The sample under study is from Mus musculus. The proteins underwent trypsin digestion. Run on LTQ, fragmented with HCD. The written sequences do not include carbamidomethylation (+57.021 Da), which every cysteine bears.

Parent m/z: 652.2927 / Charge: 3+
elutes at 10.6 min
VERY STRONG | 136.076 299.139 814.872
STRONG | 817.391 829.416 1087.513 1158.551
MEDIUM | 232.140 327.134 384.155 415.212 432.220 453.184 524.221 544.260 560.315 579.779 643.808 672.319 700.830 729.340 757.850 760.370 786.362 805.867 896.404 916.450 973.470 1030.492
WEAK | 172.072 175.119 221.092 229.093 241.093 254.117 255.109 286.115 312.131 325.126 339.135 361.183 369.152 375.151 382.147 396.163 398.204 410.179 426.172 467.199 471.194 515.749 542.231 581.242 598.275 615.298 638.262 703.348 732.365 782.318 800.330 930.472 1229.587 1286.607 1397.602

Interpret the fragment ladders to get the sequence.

A neutral mass of 1953.856 Da follows from the precursor at m/z 652.2927 with charge 3+.

Series: y; read from: C-terminus; start: water plus a proton (19.018):
y1 175.119: +156.101 = R
y2 232.140: +57.021 = G
y3 361.183: +129.043 = E
y4 432.220: +71.037 = A
y5 560.315: +128.095 = K
y7 732.365: +172.050 = a gap that fits D + G (order open)
y8 829.416: +97.051 = P
y9 916.450: +87.034 = S
y10 973.470: +57.020 = G
y11 1030.492: +57.022 = G
y12 1087.513: +57.021 = G
y13 1158.551: +71.038 = A
y14 1229.587: +71.036 = A
y15 1286.607: +57.020 = G
Subtracting the last y ion from MH+: 668.26 = a gap, not read here

Reading from the N-terminal end, the b series starts at a proton (1.007):
b2 327.134: +326.127 = tentatively Y + Y
b3 384.155: +57.021 = G

The complement of y 1286.607 lies 285.11 from b 384.155: a gap, not read here

What the steps support is [gap 326.127]G[gap 285.11]GAAGGGSP[gap 172.050]KAEGR; they leave the rest open.

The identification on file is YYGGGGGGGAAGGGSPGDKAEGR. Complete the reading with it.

326.127 Da is YY, whose residues add up to 326.127.
285.11 Da is GGGGG, whose residues add up to 285.107.
172.050 Da is GD, whose residues add up to 172.048.
Peptide mass: 1953.857 Da (calculated).

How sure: 99%
Matched peaks: imm(Y) at 136.076, internal GGG at 172.072, y1 at 175.119, internal YG at 221.092, internal GGGG at 229.093, y2 at 232.140, a2 at 299.139, b2 at 327.134, y3 at 361.183, b3 at 384.155, internal PGDK at 398.204, y8++ at 415.212, y4 at 432.220, y11++ at 515.749, y12++ at 544.260, y5 at 560.315, y13++ at 579.779, y14++ at 615.298, y15++ at 643.808, y16++ at 672.319, y17++ at 700.830, y18++ at 729.340, y7 at 732.365, y19++ at 757.850, y20++ at 786.362, y21-H2O++ at 805.867, y21++ at 814.872, y8 at 829.416, y22++ at 896.404, y9 at 916.450, y10 at 973.470, y11 at 1030.492, y12 at 1087.513, y13 at 1158.551, y14 at 1229.587, y15 at 1286.607